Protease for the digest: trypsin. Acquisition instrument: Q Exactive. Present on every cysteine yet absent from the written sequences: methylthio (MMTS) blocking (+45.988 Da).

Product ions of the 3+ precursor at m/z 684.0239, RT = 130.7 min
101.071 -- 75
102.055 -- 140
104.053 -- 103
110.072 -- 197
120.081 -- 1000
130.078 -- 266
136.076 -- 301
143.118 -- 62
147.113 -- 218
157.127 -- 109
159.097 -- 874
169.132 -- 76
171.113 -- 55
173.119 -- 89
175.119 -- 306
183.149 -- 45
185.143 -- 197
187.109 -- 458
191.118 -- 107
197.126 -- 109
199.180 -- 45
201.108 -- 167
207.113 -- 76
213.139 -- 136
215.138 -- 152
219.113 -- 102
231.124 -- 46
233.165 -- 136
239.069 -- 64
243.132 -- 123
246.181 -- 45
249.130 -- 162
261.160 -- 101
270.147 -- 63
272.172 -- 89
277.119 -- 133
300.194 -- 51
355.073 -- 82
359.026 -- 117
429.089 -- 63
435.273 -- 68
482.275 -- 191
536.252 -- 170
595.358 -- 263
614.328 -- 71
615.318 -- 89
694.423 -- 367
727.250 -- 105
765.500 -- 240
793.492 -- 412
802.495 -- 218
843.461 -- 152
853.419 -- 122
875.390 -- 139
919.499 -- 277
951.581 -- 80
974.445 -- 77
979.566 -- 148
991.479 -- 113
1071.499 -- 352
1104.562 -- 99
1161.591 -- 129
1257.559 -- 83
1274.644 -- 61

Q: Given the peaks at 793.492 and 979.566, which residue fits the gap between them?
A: The separation is 186.074, consistent with tryptophan (W) at residue mass 186.079.

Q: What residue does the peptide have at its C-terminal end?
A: K, lysine.

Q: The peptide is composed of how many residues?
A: 17 residues long.

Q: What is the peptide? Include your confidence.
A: RIPDIVVWPVCHEDVVK - 0.99

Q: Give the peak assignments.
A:
mz,ion
102.06,imm(E)
110.07,imm(H)
147.11,y1
175.12,b3-H2O 2+
246.18,y2
482.28,b4
536.25,y9 2+
595.36,b5
694.42,b6
727.25,internal PVCHED
765.50,a7
793.49,b7
853.42,b14 2+
951.58,a8
974.45,y8
979.57,b8
1071.50,y9

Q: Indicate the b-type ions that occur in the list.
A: b4, b5, b6, b7, b8 and b14.

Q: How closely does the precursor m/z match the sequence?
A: Computed m/z 684.0253, giving -2.0 ppm error.

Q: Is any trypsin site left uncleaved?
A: Missed sites: 1, after R1.

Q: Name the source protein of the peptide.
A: Alkylglycerone-phosphate synthase (AGPS, F1P5J7), residues 182 to 198.